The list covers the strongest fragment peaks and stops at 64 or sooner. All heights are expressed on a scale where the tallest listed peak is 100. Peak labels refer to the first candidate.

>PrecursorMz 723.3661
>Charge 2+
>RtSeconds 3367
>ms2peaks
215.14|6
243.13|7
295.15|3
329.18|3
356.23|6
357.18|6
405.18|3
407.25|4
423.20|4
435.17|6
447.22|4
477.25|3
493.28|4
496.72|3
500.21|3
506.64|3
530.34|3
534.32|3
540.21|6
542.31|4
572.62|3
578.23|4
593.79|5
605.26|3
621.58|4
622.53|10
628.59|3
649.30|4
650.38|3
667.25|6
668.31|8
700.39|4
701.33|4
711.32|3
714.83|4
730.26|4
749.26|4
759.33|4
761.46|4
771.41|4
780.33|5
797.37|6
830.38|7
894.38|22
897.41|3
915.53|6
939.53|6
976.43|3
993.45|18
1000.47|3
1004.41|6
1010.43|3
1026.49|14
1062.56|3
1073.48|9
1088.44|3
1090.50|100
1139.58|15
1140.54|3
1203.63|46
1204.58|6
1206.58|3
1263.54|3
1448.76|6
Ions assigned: {"y5": 667.25, "y6": 780.33, "y7": 894.38, "y8": 993.45, "y9": 1090.50, "b2": 243.13, "y3-H2O": 405.18, "y7-CH4SO": 830.38, "y8-NH3": 976.43, "y9-NH3": 1073.48, "y10-CH4SO": 1139.58, "y10-NH3^2": 593.79, "b5-H2O": 534.32, "b7-H2O": 761.46, "a2": 215.14, "int(NIE)": 357.18}
Candidates, best first:
#1 EILPVNIEDEM[Oxidation]K	near certain
Modified residues: oxidation on M11 | Chemical formula: C62H104N14O23S | Neutral mass: 1444.718 Da | Order not shown by the fragments: E1-I2, E8-K12

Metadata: Proteolysis was carried out with trypsin. The data come from timsTOF Pro.